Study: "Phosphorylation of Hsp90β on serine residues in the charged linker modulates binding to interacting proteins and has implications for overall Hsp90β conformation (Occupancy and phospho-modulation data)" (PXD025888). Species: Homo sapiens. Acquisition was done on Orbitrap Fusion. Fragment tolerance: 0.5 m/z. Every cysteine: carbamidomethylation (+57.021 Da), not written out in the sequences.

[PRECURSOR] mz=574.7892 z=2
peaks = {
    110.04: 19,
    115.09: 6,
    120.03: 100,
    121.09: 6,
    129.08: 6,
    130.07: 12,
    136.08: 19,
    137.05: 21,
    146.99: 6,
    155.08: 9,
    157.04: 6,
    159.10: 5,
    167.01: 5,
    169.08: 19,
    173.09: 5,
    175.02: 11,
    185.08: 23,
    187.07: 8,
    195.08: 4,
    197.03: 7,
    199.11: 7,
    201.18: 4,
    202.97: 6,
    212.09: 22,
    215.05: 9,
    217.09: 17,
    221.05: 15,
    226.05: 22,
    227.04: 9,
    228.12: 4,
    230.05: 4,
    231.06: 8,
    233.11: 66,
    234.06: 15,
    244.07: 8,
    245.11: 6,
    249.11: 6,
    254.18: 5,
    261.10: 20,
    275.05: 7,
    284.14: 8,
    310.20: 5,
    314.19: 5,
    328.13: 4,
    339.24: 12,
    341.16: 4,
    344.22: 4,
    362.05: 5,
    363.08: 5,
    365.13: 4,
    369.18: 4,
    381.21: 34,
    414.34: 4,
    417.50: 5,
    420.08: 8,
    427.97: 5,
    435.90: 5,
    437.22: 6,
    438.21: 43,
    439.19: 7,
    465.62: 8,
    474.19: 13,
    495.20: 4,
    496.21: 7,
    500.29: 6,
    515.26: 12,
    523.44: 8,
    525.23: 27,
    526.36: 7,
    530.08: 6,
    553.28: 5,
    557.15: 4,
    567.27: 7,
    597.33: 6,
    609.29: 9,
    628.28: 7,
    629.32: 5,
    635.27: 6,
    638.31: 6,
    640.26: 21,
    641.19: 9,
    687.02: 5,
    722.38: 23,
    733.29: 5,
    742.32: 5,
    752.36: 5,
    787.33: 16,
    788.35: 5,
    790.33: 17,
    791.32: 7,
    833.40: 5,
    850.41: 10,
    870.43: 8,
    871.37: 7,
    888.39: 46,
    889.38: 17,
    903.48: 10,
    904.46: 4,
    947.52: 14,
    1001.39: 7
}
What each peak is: 155.08 y1+ +K[+8.0142], 212.09 y2+ +G, 341.16 y3+ +E, 438.21 y4+ +P, 525.23 y5+ +S, 640.26 y6+ +D, 787.33 y7+ +F, 888.39 y8+ +T, 1001.39 y9+ +L, 261.10 b2+ +FL, 137.05 y1-H2O+, 195.08 y2-NH3+, 870.43 y8-H2O+, 344.22 b3-H2O+, 790.33 b7-H2O+, 233.11 a2+, 439.19 y4+ 13C, 526.36 y5+ 13C, 641.19 y6+ 13C, 788.35 y7+ 13C, 791.32 b7-H2O+ 13C, 889.38 y8+ 13C
Candidates, best first:
  FLTFDSPEGK[+8.0142], 99%
Mods: a heavy SILAC label on K10
Elemental formula: C47[13C]6H77N9[15N]2O17
Bonds covered: 9 of 9